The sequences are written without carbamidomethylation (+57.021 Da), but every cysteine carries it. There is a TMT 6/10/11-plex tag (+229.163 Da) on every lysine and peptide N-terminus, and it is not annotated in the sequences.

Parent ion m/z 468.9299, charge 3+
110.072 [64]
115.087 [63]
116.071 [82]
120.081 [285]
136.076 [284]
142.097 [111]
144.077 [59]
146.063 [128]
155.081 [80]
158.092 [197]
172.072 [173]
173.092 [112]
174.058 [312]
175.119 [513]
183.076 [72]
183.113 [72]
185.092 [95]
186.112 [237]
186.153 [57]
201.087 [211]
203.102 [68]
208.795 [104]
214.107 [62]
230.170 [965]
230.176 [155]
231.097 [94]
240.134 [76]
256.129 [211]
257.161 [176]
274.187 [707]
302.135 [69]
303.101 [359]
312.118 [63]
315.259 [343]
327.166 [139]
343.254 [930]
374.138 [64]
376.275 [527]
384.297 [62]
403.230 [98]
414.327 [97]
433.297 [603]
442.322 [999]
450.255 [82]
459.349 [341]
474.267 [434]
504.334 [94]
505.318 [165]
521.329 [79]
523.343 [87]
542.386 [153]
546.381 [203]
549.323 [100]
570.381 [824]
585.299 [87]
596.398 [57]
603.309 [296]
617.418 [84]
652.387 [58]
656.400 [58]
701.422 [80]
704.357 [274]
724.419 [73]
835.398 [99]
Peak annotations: 158.092 is y1-NH3, 173.092 is internal EA-CO, 175.119 is y1, 183.076 is internal EA-H2O, 201.087 is internal EA, 203.102 is internal TE-CO, 230.170 is cleaved tag, 231.097 is internal TE, 257.161 is y2-NH3, 274.187 is y2, 302.135 is internal TEA, 315.259 is a1, 343.254 is b1, 403.230 is y3, 414.327 is a2, 442.322 is b2, 474.267 is y4, 542.386 is a3, 570.381 is b3, 585.299 is y5-H2O, 603.309 is y5, 701.422 is b4, 704.357 is y6, 835.398 is y7
Best candidate: IVQMTEAEVR - 0.99
PTMs: only the fixed ones
Theoretical neutral mass: 1403.7645 Da
Mass error: +2.4 ppm
Bond coverage: 9 of 9
Protein: Serine/threonine-protein phosphatase PP1-beta catalytic subunit (PPP1CB, P62140)
Protein positions: 26-35
Species: Homo sapiens
Measured neutral mass: 1403.768 Da
Residues whose order the peaks leave open: none

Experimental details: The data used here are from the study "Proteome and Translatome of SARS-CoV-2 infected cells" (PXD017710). The sample comes from Homo sapiens. Human cells were infected with SARS-CoV-2 and their proteome and translatome were profiled at 2, 6, 10 and 24 hours after infection. Samples were multiplexed with TMT labelling, with a bridge channel of control sample, and the pooled multiplex was fractionated by high-pH reversed-phase chromatography. Sample details: run type: fraction series; material: cells; fraction: 3. The protease used was trypsin. Fragmentation: HCD; instrument: Q Exactive HF.